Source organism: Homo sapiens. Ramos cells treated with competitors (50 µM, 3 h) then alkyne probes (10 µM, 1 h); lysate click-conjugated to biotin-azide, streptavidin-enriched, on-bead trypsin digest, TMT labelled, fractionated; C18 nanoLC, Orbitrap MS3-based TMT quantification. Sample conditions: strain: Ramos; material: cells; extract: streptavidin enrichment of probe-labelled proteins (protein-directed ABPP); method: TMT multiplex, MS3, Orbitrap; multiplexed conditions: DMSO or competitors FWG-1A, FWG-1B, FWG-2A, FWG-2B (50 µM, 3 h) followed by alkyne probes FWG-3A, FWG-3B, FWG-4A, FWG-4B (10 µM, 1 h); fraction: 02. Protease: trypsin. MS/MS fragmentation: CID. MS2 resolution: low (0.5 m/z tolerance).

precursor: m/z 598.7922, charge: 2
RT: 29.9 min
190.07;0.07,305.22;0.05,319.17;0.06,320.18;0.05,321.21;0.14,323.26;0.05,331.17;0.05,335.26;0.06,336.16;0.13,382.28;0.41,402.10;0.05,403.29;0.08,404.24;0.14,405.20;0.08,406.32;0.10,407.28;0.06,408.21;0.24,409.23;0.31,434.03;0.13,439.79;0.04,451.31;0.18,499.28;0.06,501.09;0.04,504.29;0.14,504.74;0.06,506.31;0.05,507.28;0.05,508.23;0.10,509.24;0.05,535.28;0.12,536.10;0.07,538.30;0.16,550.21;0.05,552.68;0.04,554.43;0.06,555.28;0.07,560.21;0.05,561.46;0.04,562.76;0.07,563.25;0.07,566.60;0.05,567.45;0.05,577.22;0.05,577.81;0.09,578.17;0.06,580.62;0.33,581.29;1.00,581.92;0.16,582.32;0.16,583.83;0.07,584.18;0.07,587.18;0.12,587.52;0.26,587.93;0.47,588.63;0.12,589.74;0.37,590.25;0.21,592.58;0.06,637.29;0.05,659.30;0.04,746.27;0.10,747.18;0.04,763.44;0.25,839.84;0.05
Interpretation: [Acetyl]-M[Oxidation]EDPQSK[TMTpro] [0.99]
PTMs: acetylation on the N-terminus, oxidation on M1 and a TMTpro tag on K7
Chemical formula: C43[13C]7H82N10[15N]2O19S
Mass error: -1.4 ppm
Intensity explained: 24%
Backbone bonds with an ion: 5 of 6
Organism: Homo sapiens
Precursor neutral mass: 1195.570 Da
Order taken from the database: P4-Q5
Peak assignments: y1 451.31, y2 538.30, y4 763.44, y4^2+ 382.28, y6^2+ 504.29, b1 190.07, b2 319.17, b3 434.03, b5 659.30, b6 746.27, p-18^2+ 589.74, b6 13C 747.18